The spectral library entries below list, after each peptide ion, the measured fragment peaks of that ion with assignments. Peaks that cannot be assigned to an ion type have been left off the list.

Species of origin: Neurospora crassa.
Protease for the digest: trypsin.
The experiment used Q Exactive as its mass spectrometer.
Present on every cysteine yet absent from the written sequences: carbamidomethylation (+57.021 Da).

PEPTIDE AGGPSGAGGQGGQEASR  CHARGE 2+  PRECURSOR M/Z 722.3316
127.087 | 96 = int GP-CO
129.066 | 49 = b2
155.082 | 71 = int GP
157.098 | 99 = int PS-CO
167.082 | 62 = int PS-H2O
175.119 | 152 = y1
185.093 | 73 = int PS
186.088 | 48 = b3
212.103 | 55 = int GGP
224.104 | 104 = int GPS-H2O
242.113 | 125 = int GPS
262.152 | 120 = y2
283.140 | 33 = b4
299.135 | 52 = int GGPS
313.151 | 64 = int PSGA
333.189 | 179 = y3
342.178 | 66 = a5
352.162 | 131 = b5-H2O
370.173 | 86 = b5
399.200 | 46 = a6
409.184 | 130 = b6-H2O
427.195 | 123 = b6
462.231 | 85 = y4
470.237 | 40 = a7
480.222 | 111 = b7-H2O
498.230 | 50 = b7
537.242 | 62 = b8-H2O
590.289 | 38 = y5
620.783 | 23 = y14-H2O++
621.286 | 24 = y14-NH3++
629.793 | 135 = y14++
647.310 | 98 = y6
649.294 | 42 = y15-H2O++
704.334 | 451 = y7
832.396 | 130 = y8
889.414 | 322 = y9
946.436 | 999 = y10
1017.472 | 347 = y11
1057.459 | 42 = y12-NH3
1074.495 | 437 = y12
1161.529 | 251 = y13
Match probability: 99%

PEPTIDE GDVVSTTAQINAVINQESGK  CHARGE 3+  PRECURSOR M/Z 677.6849
101.072 | 228 = immonium Q
129.103 | 315 = y1-H2O
130.087 | 159 = y1-NH3
147.113 | 222 = y1
171.113 | 99 = int AV
173.057 | 136 = b2
173.092 | 102 = int TA
186.088 | 87 = int NA
187.109 | 111 = y2-NH3
200.103 | 152 = int AQ
228.135 | 121 = int IN
242.150 | 95 = int QI
243.109 | 115 = int NQ
244.130 | 167 = a3
272.125 | 999 = b3
285.157 | 115 = int NAV
291.167 | 342 = y3
301.151 | 137 = int TAQ
343.198 | 88 = a4
371.192 | 116 = b4
402.199 | 139 = y4-H2O
420.210 | 158 = y4
531.243 | 119 = y5-NH3
645.284 | 133 = y6-NH3
662.313 | 479 = y6
775.395 | 702 = y7
874.464 | 303 = y8
945.511 | 152 = y9
1059.542 | 286 = y10
1172.616 | 118 = y11
Match probability: 99%

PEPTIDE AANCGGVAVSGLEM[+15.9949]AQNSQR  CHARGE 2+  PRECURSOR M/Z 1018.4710
143.082 | 94 = b2
175.120 | 317 = y1
257.125 | 200 = b3
275.082 | 486 = int CGG
285.154 | 102 = int GGVA
303.178 | 127 = y2
346.118 | 92 = int ANC
374.150 | 103 = int CGGV
389.122 | 95 = int NCGG
390.210 | 139 = y3
417.154 | 161 = b4
504.247 | 182 = y4
514.173 | 145 = b6-NH3
613.245 | 246 = b7-NH3
615.286 | 56 = y5-NH3
630.268 | 131 = b7
632.311 | 202 = y5
684.285 | 136 = b8-NH3
701.309 | 192 = b8
703.351 | 278 = y6
786.389 | 194 = y7-CH4SO
850.380 | 134 = y7
915.430 | 245 = y8-CH4SO
1028.507 | 92 = y9-CH4SO
1085.532 | 383 = y10-CH4SO
1149.531 | 219 = y10
1172.568 | 999 = y11-CH4SO
1236.567 | 399 = y11
1271.629 | 354 = y12-CH4SO
1335.646 | 188 = y12
1342.675 | 550 = y13-CH4SO
1406.672 | 224 = y13
Match probability: 99%

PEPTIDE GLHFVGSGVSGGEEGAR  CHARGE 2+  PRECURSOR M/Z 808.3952
110.072 | 999 = immonium H
158.093 | 44 = y1-NH3
175.120 | 300 = y1
223.156 | 896 = int LH-CO
251.151 | 985 = int LH
257.140 | 78 = int HF-CO
285.135 | 222 = int HF
290.162 | 392 = b3-H2O
308.172 | 895 = b3
427.246 | 161 = a4
432.218 | 41 = y4
455.242 | 232 = b4
723.349 | 50 = y15++
762.342 | 52 = y8
918.419 | 76 = y10
1005.451 | 79 = y11
1062.483 | 477 = y12
1161.553 | 410 = y13
1308.603 | 200 = y14
Match probability: 99%